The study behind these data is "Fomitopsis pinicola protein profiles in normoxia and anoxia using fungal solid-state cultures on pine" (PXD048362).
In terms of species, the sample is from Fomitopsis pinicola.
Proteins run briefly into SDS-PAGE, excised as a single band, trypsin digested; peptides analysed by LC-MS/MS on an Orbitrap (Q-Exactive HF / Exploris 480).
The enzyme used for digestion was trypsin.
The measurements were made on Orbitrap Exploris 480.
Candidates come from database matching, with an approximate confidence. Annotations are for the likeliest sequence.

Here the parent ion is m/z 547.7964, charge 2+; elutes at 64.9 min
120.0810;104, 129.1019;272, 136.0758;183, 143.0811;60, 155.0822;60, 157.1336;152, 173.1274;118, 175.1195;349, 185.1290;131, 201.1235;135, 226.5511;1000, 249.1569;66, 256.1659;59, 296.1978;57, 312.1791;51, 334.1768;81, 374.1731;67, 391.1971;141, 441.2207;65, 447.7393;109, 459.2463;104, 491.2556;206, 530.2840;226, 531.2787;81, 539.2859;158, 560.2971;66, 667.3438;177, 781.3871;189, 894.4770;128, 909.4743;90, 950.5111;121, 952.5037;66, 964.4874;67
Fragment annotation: 175.1195 = y1 +R, 312.1791 = y2 +H, 459.2463 = y3 +F, 530.2840 = y4 +A, 667.3438 = y5 +H, 334.1768 = y5++, 781.3871 = y6 +N, 391.1971 = y6++, 894.4770 = y7 +L, 447.7393 = y7++, 491.2556 = y8++ +S, 201.1235 = b2 +LS, 296.1978 = b3-H2O, 173.1274 = a2, 539.2859 = parent-NH3++, 120.0810 = imm(F)
Candidate sequences: {"LSLNHAFHR": "99%"}
Modifications: none | Molecular formula: C49H75N17O12 | Share of listed intensity explained: 47% | Backbone bonds with an ion: 8 of 8 | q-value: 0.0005